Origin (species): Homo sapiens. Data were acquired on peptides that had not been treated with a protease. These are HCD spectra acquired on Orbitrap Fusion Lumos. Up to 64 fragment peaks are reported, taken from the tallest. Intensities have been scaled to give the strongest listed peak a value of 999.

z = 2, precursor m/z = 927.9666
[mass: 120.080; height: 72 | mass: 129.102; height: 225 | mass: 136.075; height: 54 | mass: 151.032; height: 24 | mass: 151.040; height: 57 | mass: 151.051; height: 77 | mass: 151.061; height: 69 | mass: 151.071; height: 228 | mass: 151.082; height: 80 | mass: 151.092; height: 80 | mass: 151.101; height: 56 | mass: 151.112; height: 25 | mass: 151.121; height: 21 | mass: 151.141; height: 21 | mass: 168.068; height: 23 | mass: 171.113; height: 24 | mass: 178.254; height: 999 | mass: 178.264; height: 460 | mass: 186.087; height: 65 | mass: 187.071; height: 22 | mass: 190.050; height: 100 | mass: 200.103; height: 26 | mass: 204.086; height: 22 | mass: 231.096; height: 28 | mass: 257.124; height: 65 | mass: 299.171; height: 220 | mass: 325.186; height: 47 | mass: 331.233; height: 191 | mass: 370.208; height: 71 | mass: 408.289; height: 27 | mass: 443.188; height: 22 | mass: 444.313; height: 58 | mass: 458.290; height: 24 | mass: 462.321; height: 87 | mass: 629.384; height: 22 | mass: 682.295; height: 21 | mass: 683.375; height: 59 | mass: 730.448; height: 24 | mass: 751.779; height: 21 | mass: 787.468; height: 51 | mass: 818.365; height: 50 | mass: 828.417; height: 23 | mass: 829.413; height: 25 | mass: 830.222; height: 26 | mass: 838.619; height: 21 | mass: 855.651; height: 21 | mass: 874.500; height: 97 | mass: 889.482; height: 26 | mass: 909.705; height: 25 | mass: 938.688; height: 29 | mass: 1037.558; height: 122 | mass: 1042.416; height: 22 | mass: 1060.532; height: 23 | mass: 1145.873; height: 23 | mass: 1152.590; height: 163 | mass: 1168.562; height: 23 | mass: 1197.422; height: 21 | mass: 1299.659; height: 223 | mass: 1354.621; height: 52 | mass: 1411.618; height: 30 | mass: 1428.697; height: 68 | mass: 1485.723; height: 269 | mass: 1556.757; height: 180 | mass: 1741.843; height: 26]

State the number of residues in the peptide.
The peptide has 18 residues.

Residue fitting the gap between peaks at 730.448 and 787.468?
A gap of 57.020 fits glycine (G), residue mass 57.021.

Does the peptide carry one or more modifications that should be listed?
None.

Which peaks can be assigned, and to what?
331.233 (y3); 444.313 (y4); 730.448 (y7); 787.468 (y8); 874.500 (y9); 1037.558 (y10); 1152.590 (y11); 1299.659 (y12); 1428.697 (y13); 1485.723 (y14); 1556.757 (y15); 1741.843 (y17); 171.113 (b2); 299.171 (b3); 370.208 (b4); 818.365 (b8); 1411.618 (b14); 257.124 (int. GQA); 120.080 (imm. F); 136.075 (imm. Y)

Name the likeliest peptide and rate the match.
IGQAGEFDYSGSQAIKAL (high)

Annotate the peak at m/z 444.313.
mz=444.313; ion=y4; description=the last 4 residues (IKAL), charge 1+

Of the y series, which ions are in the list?
y3, y4, y7, y8, y9, y10, y11, y12, y13, y14, y15 and y17.

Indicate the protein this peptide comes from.
Multifunctional protein CAD (CAD, P27708), residues 406 to 423.

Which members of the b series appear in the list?
b2, b3, b4, b8 and b14.